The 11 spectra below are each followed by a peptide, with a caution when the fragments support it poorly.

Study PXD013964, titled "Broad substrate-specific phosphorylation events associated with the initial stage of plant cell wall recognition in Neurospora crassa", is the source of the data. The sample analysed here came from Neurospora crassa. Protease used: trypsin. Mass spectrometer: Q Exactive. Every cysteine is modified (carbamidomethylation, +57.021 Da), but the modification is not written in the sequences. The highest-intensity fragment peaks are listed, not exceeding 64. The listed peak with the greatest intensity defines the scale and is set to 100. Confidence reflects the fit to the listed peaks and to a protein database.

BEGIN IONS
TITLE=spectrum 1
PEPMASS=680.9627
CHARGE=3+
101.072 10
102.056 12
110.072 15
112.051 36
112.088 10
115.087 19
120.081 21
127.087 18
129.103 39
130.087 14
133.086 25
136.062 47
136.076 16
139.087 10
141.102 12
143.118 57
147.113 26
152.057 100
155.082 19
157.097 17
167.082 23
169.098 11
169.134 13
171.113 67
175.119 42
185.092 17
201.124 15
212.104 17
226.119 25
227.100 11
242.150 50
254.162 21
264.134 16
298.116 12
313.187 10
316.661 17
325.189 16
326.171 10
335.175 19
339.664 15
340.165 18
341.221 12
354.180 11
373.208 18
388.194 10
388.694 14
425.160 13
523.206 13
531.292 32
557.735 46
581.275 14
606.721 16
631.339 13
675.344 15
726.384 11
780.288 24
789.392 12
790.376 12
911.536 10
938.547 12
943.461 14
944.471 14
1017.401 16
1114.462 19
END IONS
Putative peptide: AVAVATDISPPAS(+79.97)PCGMCR picked at isotope +1, probability 98%
Chemical formula: C80H135N24O30PS3 | Theoretical neutral mass: 2038.8676 Da | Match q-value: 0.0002
Annotation:
175.119: y1 +R
780.288: y6
606.721: y10++
171.113: b2 +AV
242.150: b3 +A
341.221: b4 +V
425.160: y7-H3PO4++
1017.401: y9-H3PO4
1114.462: y10-H3PO4
557.735: y10-H3PO4++
143.118: a2
112.088: imm R-NH3

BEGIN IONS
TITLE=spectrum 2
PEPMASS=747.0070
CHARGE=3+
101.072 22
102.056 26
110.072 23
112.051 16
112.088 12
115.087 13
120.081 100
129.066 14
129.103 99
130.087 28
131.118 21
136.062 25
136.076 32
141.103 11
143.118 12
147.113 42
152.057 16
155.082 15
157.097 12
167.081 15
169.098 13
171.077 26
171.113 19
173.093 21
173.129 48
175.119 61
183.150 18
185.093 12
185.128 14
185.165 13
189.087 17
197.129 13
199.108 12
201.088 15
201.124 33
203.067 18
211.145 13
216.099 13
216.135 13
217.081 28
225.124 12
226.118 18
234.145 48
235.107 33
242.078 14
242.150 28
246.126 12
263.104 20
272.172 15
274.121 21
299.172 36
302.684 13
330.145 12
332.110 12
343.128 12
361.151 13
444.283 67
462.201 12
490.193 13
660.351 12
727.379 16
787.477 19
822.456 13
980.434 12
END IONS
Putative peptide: TDSGFMSISDES(+79.97)LNTKPLSK picked at isotope +2, probability 35%; else TDSGFMSIS(+79.97)DESLNTKPLSK picked at isotope +2, probability 20%; else TDS(+79.97)GFMSISDESLNTKPLSK picked at isotope +2, probability 20%; else TDSGFMS(+79.97)ISDESLNTKPLSK picked at isotope +2, probability 10%
Positional isomers that this scan does not fully resolve.
Annotation for the leading candidate:
147.113: y1 +K
234.145: y2 +S
444.283: y4 +PL
787.477: y7 +NTK
217.081: b2 +TD
129.103: y1-H2O
130.087: y1-NH3
216.135: y2-H2O
343.128: b4-H2O
490.193: b5-H2O
189.087: a2
332.110: internal-SDE
102.056: imm E
120.081: imm F

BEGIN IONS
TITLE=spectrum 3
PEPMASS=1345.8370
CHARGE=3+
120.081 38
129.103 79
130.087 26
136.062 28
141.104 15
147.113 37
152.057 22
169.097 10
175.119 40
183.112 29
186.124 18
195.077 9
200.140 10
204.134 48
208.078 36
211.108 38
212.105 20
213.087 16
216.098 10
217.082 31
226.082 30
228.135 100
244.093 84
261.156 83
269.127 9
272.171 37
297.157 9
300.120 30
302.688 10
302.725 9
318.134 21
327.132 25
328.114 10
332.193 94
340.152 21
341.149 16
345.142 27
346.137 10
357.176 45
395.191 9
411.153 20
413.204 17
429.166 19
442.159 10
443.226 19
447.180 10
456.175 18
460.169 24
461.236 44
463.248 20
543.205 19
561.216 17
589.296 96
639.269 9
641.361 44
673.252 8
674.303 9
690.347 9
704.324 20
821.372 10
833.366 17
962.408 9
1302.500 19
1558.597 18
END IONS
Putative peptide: INETDTFGPNEDGDCGFEFDEDRDS(+79.97)EEEDGAEAGGK picked at isotope +2, probability 60%; else INETDTFGPN(+0.98)EDGDCGFEFDEDRDS(+79.97)EEEDGAEAGGK picked at isotope +1, probability 30%
The extra dalton could be deamidation or an isotope peak.
Annotation for the leading candidate:
147.113: y1 +K
204.134: y2 +G
261.156: y3 +G
332.193: y4 +A
461.236: y5 +E
589.296: y7 +GA
704.324: y8 +D
833.366: y9 +E
962.408: y10 +E
228.135: b2 +IN
357.176: b3 +E
674.303: b6 +TDT
821.372: b7 +F
129.103: y1-H2O
130.087: y1-NH3
186.124: y2-H2O
443.226: y5-H2O
211.108: b2-NH3
340.152: b3-NH3
200.140: a2
212.105: internal-PN
216.098: internal-NE-CO
217.082: internal-TD
226.082: internal-NE-H2O
244.093: internal-NE
269.127: internal-GPN
327.132: internal-NET-H2O
341.149: internal-PNE
345.142: internal-NET
456.175: internal-PNED
460.169: internal-NETD
120.081: imm F

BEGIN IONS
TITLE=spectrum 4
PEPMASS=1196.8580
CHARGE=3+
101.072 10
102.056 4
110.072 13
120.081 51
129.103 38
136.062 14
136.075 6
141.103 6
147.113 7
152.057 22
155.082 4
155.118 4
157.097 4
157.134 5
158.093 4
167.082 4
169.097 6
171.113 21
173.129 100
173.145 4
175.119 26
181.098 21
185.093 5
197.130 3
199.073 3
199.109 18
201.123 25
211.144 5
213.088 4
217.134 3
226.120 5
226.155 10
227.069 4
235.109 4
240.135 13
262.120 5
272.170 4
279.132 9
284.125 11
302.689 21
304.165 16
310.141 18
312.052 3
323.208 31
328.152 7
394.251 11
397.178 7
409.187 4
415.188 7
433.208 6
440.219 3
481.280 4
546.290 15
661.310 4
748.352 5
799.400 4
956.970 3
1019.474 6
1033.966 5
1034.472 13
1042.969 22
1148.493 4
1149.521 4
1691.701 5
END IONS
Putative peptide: TVPTESFFNFFSPPKAPTDDDES(+79.97)TTSDIEER picked at isotope +2, probability 45%; else TVPTESFFNFFSPPKAPTDDDEST(+79.97)TSDIEER picked at isotope +2, probability 25%; else TVPTESFFNFFSPPKAPTDDDESTT(+79.97)SDIEER picked at isotope +2, probability 15%
Positional isomers that this scan does not fully resolve.
Annotation for the leading candidate:
175.119: y1 +R
304.165: y2 +E
433.208: y3 +E
546.290: y4 +I
661.310: y5 +D
748.352: y6 +S
201.123: b2 +TV
158.093: y1-NH3
415.188: y3-H2O
1019.474: y9-H3PO4
1148.493: y10-H3PO4
1691.701: y15-H3PO4
1042.969: y19-H3PO4++
173.129: a2
141.103: internal-AP-CO
157.097: internal-SP-CO
167.082: internal-SP-H2O
169.097: internal-AP
171.113: internal-PT-CO
181.098: internal-PT-H2O
185.093: internal-SP
197.130: internal-VP
199.109: internal-PT
226.155: internal-PK
235.109: internal-SF
262.120: internal-FN
310.141: internal-PTE-H2O
323.208: internal-PPK
328.152: internal-PTE
409.187: internal-FFN
102.056: imm E
120.081: imm F

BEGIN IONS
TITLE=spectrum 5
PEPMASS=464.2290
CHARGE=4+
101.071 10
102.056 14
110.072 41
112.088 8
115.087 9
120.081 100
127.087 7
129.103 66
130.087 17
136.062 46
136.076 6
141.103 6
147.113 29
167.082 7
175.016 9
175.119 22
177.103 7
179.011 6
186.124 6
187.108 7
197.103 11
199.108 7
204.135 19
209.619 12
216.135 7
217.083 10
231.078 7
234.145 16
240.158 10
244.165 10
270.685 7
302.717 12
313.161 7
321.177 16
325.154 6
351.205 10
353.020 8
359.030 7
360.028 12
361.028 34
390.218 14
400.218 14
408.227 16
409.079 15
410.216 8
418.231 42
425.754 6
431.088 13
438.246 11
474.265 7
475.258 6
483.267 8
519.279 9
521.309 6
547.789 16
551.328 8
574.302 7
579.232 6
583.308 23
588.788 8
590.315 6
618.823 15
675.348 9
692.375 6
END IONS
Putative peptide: GRPRKS(+79.97)DVSEAATPSSK picked at isotope +1, probability 95%
Chemical formula: C72H126N25O30P | Theoretical neutral mass: 1851.8840 Da | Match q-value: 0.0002
Annotation:
147.113: y1 +K
234.145: y2 +S
321.177: y3 +S
418.231: y4 +P
209.619: y4++
519.279: y5 +T
590.315: y6 +A
129.103: y1-H2O
130.087: y1-NH3
216.135: y2-H2O
400.218: y4-H2O
197.103: b2-NH3
390.218: b7-H3PO4++
483.267: b9-H3PO4++
547.789: b10-H3PO4++
583.308: b11-H3PO4++
618.823: b12-H3PO4++
102.056: imm E
112.088: imm R-NH3

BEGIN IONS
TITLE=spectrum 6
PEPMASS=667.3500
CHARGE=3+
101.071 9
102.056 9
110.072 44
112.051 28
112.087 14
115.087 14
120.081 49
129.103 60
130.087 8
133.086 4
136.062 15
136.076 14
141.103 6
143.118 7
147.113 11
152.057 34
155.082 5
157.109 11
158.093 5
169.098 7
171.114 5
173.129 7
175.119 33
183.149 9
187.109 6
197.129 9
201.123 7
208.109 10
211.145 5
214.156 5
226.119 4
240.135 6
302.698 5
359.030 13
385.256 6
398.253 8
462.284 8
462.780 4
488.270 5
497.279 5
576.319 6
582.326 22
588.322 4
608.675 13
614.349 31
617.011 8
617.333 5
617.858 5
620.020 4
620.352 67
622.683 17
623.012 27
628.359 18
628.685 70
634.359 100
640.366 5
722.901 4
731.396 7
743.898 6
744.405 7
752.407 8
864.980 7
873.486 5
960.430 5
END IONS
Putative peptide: QLRPPTRGS(+79.97)EQQRPLR picked at isotope +1, probability 40%; else QLRPPT(+79.97)RGSEQQRPLR picked at isotope +1, probability 25%
Positional isomers that this scan does not fully resolve.
Annotation for the leading candidate:
175.119: y1 +R
385.256: y3 +PL
398.253: b3 +QLR
157.109: y1-H2O
158.093: y1-NH3
752.407: y13-H3PO4++
488.270: b9-H3PO4++
101.071: a1
214.156: a2
634.359: precursor-H3PO4+++
102.056: imm E
112.087: imm R-NH3

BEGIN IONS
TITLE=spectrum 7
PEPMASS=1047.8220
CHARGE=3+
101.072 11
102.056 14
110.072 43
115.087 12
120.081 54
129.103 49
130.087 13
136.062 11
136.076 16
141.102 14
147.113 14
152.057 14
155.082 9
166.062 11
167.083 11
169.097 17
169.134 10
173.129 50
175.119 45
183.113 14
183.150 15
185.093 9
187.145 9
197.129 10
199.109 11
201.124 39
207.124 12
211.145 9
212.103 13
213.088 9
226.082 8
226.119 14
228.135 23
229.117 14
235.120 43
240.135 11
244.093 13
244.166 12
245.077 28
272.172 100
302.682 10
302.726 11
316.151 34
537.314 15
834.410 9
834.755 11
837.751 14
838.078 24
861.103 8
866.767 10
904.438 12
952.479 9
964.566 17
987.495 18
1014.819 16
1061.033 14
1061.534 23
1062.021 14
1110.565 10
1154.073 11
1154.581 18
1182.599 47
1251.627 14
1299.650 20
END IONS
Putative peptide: no reliable match

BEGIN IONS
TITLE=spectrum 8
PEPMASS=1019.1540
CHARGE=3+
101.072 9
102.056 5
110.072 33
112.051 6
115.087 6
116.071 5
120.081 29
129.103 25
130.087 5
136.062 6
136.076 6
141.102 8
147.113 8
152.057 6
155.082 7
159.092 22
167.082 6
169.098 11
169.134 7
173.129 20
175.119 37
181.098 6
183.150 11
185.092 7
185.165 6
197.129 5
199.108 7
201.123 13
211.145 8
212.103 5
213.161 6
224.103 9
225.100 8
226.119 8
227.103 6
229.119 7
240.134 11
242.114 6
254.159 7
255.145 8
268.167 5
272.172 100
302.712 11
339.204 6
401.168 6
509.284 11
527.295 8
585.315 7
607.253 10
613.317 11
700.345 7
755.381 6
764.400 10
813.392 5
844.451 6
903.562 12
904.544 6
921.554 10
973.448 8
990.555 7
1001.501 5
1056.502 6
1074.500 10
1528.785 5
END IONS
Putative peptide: LSGAFHSMAATPGSIPTSDHS(+79.97)PAILPGTPR picked at isotope +2, probability 70%; else LSGAFHSMAATPGSIPTS(+79.97)DHSPAILPGTPR picked at isotope +2, probability 15%; else LSGAFHSMAATPGSIPT(+79.97)SDHSPAILPGTPR picked at isotope +2, probability 5%
Positional isomers that this scan does not fully resolve.
Annotation for the leading candidate:
175.119: y1 +R
272.172: y2 +P
527.295: y5 +PGT
921.554: y9
813.392: y15++
201.123: b2 +LS
613.317: b6
700.345: b7 +S
973.448: b10 +MAA
1074.500: b11 +T
255.145: y2-NH3
509.284: y5-H2O
990.555: y10-H3PO4
764.400: y15-H3PO4++
240.134: b3-H2O
1056.502: b11-H2O
173.129: a2
585.315: a6
141.102: internal-PA-CO
155.082: internal-PG
169.098: internal-PA
181.098: internal-TP-H2O
183.150: internal-IP-CO
199.108: internal-TP
211.145: internal-IP
224.103: internal-PGS-H2O
225.100: internal-HS
242.114: internal-PGS
268.167: internal-LPG
401.168: internal-PTSD
110.072: imm H
120.081: imm F

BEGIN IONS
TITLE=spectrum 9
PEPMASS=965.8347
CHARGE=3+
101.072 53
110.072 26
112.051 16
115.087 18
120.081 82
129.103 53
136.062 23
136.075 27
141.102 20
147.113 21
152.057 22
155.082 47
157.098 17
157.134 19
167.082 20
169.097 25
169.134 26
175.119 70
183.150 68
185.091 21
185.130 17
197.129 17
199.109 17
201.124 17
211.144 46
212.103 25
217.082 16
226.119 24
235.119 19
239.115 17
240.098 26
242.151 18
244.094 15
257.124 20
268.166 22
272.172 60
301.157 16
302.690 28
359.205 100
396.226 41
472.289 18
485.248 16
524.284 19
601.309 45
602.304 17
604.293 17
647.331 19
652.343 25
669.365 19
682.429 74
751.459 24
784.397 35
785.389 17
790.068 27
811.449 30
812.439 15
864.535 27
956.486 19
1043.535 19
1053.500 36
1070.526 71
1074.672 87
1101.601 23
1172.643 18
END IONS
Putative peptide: QRAEALDTANPGLQQQPLLS(+79.97)PLLSPR picked at isotope +2, probability 80%; else QRAEALDTANPGLQQQ(+0.98)PLLS(+79.97)PLLSPR picked at isotope +1, probability 5%; else QRAEALDTANPGLQQ(+0.98)QPLLS(+79.97)PLLSPR picked at isotope +1, probability 5%; else QRAEALDTANPGLQ(+0.98)QQPLLS(+79.97)PLLSPR picked at isotope +1, probability 5%
The extra dalton could be deamidation or an isotope peak.
Annotation for the leading candidate:
175.119: y1 +R
272.172: y2 +P
359.205: y3 +S
472.289: y4 +L
682.429: y6 +PL
1172.643: y10
485.248: b4
669.365: b6 +AL
784.397: b7 +D
956.486: b9 +TA
1070.526: b10 +N
864.535: y8-H3PO4
1074.672: y10-H3PO4
652.343: b6-NH3
1053.500: b10-NH3
604.293: b12-NH3++
101.072: a1
268.166: internal-PGL
396.226: internal-PGLQ
524.284: internal-PGLQQ

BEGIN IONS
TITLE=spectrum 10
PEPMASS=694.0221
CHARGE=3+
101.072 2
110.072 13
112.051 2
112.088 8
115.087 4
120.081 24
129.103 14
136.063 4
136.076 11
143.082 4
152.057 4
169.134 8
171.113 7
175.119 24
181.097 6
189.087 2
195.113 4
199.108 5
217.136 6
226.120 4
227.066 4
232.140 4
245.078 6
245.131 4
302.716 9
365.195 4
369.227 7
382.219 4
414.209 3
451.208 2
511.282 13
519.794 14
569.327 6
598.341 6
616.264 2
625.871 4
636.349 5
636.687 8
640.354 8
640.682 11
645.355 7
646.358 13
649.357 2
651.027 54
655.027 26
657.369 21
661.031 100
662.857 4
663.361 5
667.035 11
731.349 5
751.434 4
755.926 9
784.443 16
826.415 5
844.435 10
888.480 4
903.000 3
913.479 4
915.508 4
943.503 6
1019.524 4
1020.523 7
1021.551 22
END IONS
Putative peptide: TSS(+79.97)RGPYLVPQRPGLNTR picked at isotope +1, probability 65%; else T(+79.97)SSRGPYLVPQRPGLNTR picked at isotope +1, probability 15%; else TS(+79.97)SRGPYLVPQRPGLNTR picked at isotope +1, probability 10%
Positional isomers that this scan does not fully resolve.
Annotation for the leading candidate:
175.119: y1 +R
657.369: y6
519.794: y9++ +PQR
569.327: y10++ +V
625.871: y11++ +L
755.926: y13++ +PY
784.443: y14++ +G
189.087: b2 +TS
1021.551: y9-NH3
511.282: y9-NH3++
414.209: b4-H3PO4
731.349: b7-H3PO4
844.435: b8-H3PO4
943.503: b9-H3PO4
662.857: b12-H3PO4++
661.031: precursor-H3PO4+++
171.113: internal-GL
226.120: internal-PQ
382.219: internal-PQR
101.072: imm Q
112.088: imm R-NH3
136.076: imm Y
663.361: b12-H3PO4++ 13C

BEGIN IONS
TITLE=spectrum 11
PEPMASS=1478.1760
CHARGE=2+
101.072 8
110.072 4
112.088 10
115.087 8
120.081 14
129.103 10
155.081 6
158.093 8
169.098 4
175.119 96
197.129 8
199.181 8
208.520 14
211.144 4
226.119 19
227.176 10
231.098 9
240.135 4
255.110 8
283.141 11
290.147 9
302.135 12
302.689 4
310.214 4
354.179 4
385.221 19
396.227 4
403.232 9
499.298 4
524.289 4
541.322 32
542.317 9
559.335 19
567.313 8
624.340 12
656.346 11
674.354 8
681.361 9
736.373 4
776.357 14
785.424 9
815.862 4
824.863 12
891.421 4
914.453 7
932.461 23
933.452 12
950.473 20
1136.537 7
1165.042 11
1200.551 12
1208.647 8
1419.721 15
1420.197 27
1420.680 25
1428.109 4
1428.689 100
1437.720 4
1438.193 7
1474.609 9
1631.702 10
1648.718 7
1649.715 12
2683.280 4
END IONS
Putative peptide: LLTEAGPQGLLDEQGEAS(+79.97)DFEDRIDR picked at isotope +1, probability 90%
Chemical formula: C121H193N34O50P | Theoretical neutral mass: 2953.3342 Da | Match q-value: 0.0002
Annotation:
175.119: y1 +R
290.147: y2 +D
403.232: y3 +I
559.335: y4 +R
674.354: y5 +D
950.473: y7 +FE
227.176: b2 +LL
1208.647: b12
158.093: y1-NH3
385.221: y3-H2O
541.322: y4-H2O
656.346: y5-H2O
932.461: y7-H2O
933.452: y7-NH3
1648.718: y14-H3PO4
824.863: y14-H3PO4++
1136.537: y20-H3PO4++
1165.042: y21-H3PO4++
1200.551: y22-H3PO4++
310.214: b3-H2O
567.313: b6-H2O
199.181: a2
1428.689: precursor-H3PO4++
155.081: internal-GP
226.119: internal-PQ
231.098: internal-TE
283.141: internal-GPQ
302.135: internal-TEA
354.179: internal-AGPQ
396.227: internal-PQGL
624.340: internal-PQGLLD
101.072: imm Q
112.088: imm R-NH3
120.081: imm F
1649.715: y14-H3PO4 13C